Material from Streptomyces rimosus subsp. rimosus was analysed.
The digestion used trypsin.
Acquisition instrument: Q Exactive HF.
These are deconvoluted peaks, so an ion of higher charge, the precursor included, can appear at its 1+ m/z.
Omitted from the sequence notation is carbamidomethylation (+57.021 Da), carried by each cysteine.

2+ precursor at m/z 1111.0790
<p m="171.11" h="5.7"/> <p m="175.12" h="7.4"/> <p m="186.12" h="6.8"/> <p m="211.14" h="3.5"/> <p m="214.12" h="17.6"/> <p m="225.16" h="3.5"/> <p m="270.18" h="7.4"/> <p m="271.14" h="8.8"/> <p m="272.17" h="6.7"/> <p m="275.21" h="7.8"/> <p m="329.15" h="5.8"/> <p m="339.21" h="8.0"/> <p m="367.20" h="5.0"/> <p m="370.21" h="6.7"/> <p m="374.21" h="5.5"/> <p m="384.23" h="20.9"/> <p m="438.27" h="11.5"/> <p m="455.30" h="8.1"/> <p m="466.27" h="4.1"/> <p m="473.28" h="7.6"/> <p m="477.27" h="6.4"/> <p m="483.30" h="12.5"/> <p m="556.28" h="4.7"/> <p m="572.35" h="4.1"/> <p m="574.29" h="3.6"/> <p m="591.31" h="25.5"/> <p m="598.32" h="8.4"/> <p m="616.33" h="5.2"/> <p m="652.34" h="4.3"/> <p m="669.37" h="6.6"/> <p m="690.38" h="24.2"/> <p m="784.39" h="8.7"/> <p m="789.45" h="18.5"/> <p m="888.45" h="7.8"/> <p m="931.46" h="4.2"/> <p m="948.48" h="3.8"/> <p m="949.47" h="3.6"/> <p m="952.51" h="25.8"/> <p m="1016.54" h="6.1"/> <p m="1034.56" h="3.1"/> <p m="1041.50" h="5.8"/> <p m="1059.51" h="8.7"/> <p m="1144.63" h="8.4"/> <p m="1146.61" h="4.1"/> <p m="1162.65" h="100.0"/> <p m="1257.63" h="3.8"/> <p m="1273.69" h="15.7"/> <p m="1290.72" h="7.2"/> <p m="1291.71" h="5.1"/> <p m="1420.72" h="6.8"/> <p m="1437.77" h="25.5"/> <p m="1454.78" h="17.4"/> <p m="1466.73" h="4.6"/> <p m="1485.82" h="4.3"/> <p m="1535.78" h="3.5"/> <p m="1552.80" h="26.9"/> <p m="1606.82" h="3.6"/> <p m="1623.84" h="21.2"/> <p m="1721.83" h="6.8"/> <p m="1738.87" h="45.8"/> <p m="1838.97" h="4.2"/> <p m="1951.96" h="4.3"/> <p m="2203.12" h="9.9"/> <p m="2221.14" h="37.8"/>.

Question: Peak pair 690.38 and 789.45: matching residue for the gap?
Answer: Between the peaks lies a gap of 99.07, matching valine (V), for which the residue mass is 99.07.

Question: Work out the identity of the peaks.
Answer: y10 (1162.65); y15 (1738.87); y13 (1552.80); y8 (952.51); y5 (591.31); y12 (1437.77); y6 (690.38); y14 (1623.84); b4 (384.23); y7 (789.45); VN internal (214.12); y11-NH3 (1273.69); b5 (483.30); GVN internal (271.14); b8 (784.39); b10 (1059.51); b6 (598.32); y10-H2O (1144.63); a5 (455.30); QPI internal (339.21); y2 (275.21); PIYV internal (473.28); b3 (270.18); y11 (1290.72); y15-NH3 (1721.83); VN-CO internal (186.12); GVNV internal (370.21); b7 (669.37); y4 (477.27); NVD internal (329.15); b10-H2O (1041.50); b2 (171.11); PIY internal (374.21); b4-NH3 (367.20); b7-NH3 (652.34); b9 (931.46); PIYVV internal (572.35); b5-NH3 (466.27); y5-NH3 (574.29); y14-NH3 (1606.82); y13-NH3 (1535.78); PI internal (211.14)

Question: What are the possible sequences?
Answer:
#1 LGVNVDADFQPIYVVNSDKK (0.99)

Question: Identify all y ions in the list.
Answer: y2, y4, y5, y6, y7, y8, y10, y11, y12, y13, y14 and y15.

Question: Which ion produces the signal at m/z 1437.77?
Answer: m/z 1437.77 is due to y12, that is, the last 12 residues (FQPIYVVNSDKK), charge 1+.

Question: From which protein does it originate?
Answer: DNA topoisomerase 1 (topA, A0ABY3Z1Z7), residues 66 to 85.

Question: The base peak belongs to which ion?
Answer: You are looking at y10 at m/z 1162.65, which corresponds to the last 10 residues (PIYVVNSDKK), charge 1+.